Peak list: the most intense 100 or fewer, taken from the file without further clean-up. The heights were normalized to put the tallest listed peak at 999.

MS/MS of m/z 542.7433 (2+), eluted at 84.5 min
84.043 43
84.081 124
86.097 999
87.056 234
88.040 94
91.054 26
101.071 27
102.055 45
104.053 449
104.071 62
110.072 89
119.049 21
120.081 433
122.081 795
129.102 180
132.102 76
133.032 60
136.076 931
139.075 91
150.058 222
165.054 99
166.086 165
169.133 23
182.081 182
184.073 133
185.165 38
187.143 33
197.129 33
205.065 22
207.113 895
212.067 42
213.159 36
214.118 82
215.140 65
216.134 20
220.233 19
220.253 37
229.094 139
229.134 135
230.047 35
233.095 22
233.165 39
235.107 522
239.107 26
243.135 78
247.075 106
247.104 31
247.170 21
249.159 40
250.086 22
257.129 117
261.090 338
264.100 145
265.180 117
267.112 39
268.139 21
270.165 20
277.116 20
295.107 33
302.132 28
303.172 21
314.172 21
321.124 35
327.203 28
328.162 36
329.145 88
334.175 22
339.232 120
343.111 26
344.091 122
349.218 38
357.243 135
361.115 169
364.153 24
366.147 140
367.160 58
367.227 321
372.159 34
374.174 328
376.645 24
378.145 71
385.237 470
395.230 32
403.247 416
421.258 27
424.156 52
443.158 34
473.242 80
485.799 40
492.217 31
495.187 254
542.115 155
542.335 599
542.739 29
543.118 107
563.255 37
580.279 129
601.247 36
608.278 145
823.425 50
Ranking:
1) AYMELVNNM, probability 0.99
Mass error: -0.8 ppm
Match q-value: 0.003
Source protein: Metaxin-2 (MTX2, O75431)
Position in protein: 113-121
Precursor neutral mass: 1083.472 Da
Stretches of unproven order: A1-Y2
Assignments: immonium L/I 86.097 | immonium Y 136.076 | a2 207.113 | b2 235.107 | immonium M 104.053 | int. MEL 374.174 | b4 495.187 | immonium N 87.056 | y1 150.058 | y3-NH3 361.115 | y2 264.100 | b5 608.278 | b3 366.147 | a5 580.279 | y2-NH3 247.075 | int. MELV 473.242 | y3 378.145 | int. YME 424.156 | immonium E 102.055 | immonium E-H2O 84.043 | int. VNN 328.162 | prec²⁺ 542.739 | int. LVN 327.203

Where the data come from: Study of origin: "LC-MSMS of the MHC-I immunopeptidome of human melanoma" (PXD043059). Organism: Homo sapiens. Sample conditions: extract: MHC class I immunoprecipitated peptides. The peptides were measured without protease digestion. Source instrument: orbitrap.